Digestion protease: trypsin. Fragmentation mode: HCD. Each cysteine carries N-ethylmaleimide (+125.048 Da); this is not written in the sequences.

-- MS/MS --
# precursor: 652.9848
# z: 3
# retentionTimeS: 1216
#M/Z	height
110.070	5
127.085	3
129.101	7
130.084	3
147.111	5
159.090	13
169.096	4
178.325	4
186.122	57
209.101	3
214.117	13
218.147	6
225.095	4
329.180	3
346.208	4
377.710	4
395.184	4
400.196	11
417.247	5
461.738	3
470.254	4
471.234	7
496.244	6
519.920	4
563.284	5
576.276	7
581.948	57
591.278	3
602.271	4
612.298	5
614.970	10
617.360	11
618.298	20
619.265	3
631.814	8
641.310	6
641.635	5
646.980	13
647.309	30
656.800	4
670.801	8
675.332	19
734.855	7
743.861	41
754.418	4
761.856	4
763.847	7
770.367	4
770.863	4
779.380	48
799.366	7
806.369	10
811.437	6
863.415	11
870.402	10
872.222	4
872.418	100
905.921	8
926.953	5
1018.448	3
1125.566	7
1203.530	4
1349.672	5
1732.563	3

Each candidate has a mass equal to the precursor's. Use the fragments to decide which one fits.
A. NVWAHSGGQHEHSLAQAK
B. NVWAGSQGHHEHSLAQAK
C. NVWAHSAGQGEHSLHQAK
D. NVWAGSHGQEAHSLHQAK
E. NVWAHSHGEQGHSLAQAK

Answer: E
Match counts for b and y ions: 23 for A, 20 for B, 15 for C, 12 for D and 28 for E.

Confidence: almost certain, 99%
Marked peaks: 872.418 y16^2; 581.948 y16^3; 186.122 a2; 779.380 y15^2; 743.861 y14^2; 647.309 p-NH3^3; 675.332 y13^2; 646.980 p-H2O^3; 214.117 b2; 159.090 W immonium; 400.196 b3; 617.360 y6; 863.415 y16-H2O^2; 870.402 b16^2; 806.369 b15^2; 614.970 y17^3; 631.814 y12^2; 670.801 b12^2; 905.921 b17^2; 1125.566 y11; 471.234 b4; 129.101 y1-H2O; 734.855 y14-H2O^2; 811.437 y8; 218.147 y2; 147.111 y1; 563.284 y11^2; 110.070 H immonium; 1349.672 y13; 417.247 y4; 754.418 y7; 377.710 y7^2; 1203.530 b11; 761.856 b14-H2O^2; 395.184 int(WAH); 470.254 y9^2; 770.863 b14^2; 602.271 b11^2; 346.208 y3; 770.367 y15-H2O^2; 519.920 y15^3; 1018.448 b9; 130.084 y1-NH3; 329.180 y3-NH3; 209.101 int(AH); 461.738 y9-NH3^2